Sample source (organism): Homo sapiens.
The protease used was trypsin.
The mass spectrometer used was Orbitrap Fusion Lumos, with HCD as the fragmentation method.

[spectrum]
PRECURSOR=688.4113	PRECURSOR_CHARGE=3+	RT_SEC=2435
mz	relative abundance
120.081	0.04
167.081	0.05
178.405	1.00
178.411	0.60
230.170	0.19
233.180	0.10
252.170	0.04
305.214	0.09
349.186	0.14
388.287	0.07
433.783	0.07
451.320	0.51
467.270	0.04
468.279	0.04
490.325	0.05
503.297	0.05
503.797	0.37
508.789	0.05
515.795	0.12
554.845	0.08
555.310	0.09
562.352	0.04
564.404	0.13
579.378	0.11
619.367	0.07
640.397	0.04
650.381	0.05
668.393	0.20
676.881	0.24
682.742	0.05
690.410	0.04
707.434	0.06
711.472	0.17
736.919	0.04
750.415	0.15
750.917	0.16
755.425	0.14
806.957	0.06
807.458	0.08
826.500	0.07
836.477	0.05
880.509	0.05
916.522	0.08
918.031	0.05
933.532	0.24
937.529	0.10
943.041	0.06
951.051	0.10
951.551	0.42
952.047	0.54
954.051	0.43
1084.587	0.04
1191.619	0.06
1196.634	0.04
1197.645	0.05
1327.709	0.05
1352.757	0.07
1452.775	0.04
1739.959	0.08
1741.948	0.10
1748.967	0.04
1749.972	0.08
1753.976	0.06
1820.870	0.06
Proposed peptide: (tmtpro)-K(tmtpro)ELEEDFIK(tmtpro)
Confidence: almost certain
Elemental formula: C76[13C]21H158N14[15N]6O27
Theoretical neutral mass: 2062.2132 Da
Mass error: -0.5 ppm
Intensity explained: 26%
Source protein: Coactosin-like protein (COTL1, Q14019)
Species: Homo sapiens
Matched peaks:
  120.081 Imm-F
  305.214 intact tag
  433.783 b2^2
  451.320 y1
  490.325 b3^2
  554.845 b4^2
  564.404 y2
  619.367 b5^2
  676.881 b6^2
  682.742 precursor-NH3^3
  711.472 y3
  750.415 b7^2
  750.917 b7^2 M+1
  806.957 b8^2
  807.458 b8^2 M+1
  826.500 y4
  937.529 y5-H2O
  1084.587 y6
  1352.757 b6